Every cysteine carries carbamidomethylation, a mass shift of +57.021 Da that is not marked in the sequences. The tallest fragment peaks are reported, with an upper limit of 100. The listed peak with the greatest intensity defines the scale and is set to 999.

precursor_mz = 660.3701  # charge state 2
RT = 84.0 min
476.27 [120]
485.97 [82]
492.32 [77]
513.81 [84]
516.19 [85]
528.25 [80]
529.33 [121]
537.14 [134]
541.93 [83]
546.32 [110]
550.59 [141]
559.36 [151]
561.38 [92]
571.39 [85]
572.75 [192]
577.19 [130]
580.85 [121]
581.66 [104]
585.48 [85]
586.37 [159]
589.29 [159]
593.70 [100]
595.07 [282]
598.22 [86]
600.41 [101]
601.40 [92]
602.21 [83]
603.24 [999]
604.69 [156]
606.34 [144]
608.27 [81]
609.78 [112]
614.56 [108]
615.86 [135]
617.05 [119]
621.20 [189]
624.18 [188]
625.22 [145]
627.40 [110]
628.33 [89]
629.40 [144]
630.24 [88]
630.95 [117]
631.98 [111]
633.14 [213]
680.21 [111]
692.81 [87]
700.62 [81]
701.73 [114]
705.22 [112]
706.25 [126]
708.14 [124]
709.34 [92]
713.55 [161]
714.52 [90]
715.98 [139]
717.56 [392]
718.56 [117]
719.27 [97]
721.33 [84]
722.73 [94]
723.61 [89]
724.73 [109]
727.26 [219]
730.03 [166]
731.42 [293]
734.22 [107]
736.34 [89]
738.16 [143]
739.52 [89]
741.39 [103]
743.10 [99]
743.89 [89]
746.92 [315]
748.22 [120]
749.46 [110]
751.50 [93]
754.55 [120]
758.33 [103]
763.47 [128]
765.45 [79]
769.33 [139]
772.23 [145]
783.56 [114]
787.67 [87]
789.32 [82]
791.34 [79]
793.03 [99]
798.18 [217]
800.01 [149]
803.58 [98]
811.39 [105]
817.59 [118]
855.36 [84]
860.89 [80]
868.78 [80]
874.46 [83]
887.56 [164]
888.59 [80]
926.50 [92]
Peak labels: y5+ (546.32), y6+ +G (603.24), y7+ +K (731.42), b4+ (476.27), b5+ +I (589.29), b6+ +K (717.56), b8+ +GL (887.56), y5-H2O+ (528.25), b6+ M+1 (718.56), b8+ M+1 (888.59)
Candidates:
1. DFGRIKGLTEAL | almost certain
Modifications: none
Chemical formula: C59H98N16O18
Error: +0.9 ppm
Matched intensity: 19%
Bond coverage: 5 of 11
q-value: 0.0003
Taxon: Schizosaccharomyces pombe

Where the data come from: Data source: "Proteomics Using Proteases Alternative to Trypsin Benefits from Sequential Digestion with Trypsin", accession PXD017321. The sample was obtained from Schizosaccharomyces pombe OY26. Sample conditions: strain: oy26; material: whole cell lysate; extract: in-gel digest with AspN. Peptides were produced with Asp-N as the protease. Acquired on LTQ Orbitrap Elite with CID. Fragment masses are of low resolution, good to about 0.5 m/z.